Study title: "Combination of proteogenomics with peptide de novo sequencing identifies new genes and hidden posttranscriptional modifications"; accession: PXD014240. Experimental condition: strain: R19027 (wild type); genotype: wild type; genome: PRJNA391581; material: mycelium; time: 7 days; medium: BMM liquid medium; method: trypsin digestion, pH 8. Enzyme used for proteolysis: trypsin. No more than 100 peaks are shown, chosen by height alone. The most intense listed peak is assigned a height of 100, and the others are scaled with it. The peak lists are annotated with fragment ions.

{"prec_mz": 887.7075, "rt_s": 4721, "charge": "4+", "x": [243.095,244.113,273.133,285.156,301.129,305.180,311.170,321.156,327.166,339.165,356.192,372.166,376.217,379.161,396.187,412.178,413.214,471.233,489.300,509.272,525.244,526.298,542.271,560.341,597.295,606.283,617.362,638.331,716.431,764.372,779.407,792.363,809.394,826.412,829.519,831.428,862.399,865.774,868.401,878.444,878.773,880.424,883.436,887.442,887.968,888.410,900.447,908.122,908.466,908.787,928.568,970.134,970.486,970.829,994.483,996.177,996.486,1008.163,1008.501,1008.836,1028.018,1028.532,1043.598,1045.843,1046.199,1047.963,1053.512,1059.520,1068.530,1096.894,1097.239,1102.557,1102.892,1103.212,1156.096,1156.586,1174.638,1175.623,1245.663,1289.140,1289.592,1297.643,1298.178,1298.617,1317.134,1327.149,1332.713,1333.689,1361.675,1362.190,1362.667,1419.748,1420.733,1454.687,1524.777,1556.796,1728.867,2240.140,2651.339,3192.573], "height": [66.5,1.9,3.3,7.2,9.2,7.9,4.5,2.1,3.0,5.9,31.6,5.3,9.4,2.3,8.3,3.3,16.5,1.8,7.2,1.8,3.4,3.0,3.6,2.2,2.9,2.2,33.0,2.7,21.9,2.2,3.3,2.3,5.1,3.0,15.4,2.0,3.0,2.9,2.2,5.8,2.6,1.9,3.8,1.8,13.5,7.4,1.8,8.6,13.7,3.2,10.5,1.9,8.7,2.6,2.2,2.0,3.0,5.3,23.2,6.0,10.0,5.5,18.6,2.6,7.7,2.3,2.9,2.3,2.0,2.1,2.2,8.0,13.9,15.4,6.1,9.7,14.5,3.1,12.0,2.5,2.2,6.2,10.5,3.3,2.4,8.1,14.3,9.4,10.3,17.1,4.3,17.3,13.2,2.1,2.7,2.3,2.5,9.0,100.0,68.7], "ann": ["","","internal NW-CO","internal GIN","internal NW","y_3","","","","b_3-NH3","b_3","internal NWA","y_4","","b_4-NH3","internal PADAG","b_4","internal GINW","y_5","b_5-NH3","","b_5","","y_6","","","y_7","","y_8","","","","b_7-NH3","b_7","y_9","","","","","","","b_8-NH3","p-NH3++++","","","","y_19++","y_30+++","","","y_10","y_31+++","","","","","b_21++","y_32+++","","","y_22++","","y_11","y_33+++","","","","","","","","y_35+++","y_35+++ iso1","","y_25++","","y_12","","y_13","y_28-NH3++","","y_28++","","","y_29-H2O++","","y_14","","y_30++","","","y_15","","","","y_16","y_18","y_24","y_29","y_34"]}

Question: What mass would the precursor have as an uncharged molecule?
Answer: Applying (m/z − 1.00728) × 4 yields 3546.801 Da.

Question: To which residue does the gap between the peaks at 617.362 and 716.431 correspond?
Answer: The separation is 99.069, consistent with valine (V) at residue mass 99.068.

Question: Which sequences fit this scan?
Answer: NQLGINWAGPADAGKGPTAATHSSAMDVLVGALAASK (firm, 99%)

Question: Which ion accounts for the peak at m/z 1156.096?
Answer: m/z 1156.096 represents y_25++, namely the last 25 residues (AGKGPTAATHSSAMDVLVGALAASK), charge 2+.